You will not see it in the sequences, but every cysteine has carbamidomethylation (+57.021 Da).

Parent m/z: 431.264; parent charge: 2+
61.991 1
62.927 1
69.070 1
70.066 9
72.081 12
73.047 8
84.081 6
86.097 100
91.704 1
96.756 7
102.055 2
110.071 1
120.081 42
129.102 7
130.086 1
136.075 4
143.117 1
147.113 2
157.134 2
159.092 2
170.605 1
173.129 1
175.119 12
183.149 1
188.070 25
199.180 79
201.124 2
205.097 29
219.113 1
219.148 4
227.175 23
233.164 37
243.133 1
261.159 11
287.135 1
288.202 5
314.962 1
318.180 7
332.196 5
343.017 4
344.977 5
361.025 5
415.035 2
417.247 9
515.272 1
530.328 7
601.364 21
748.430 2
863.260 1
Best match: LFAILER
Confidence: 95%
Modifications: none
Calculated monoisotopic mass: 860.5120 Da
Intensity explained: 68%
Cleavages seen: 5 of 6
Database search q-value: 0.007
Observed mass: 860.513 Da
Stretches of unproven order: L5-E6
Peak annotations:
* 175.119 = y1
* 417.247 = y3
* 530.328 = y4
* 601.364 = y5
* 748.430 = y6
* 261.159 = b2
* 332.196 = b3
* 287.135 = y2-NH3
* 233.164 = a2
* 199.180 = internal IL-CO
* 219.113 = internal FA
* 227.175 = internal IL
* 243.133 = internal LE
* 86.097 = immonium L/I
* 102.055 = immonium E
* 120.081 = immonium F

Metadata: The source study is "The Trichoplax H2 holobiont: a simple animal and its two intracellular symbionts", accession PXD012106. The sample was obtained from Trichoplax sp. H2. The sample: material: whole animals. Cleavage enzyme: trypsin. Run on Q Exactive, fragmented with HCD.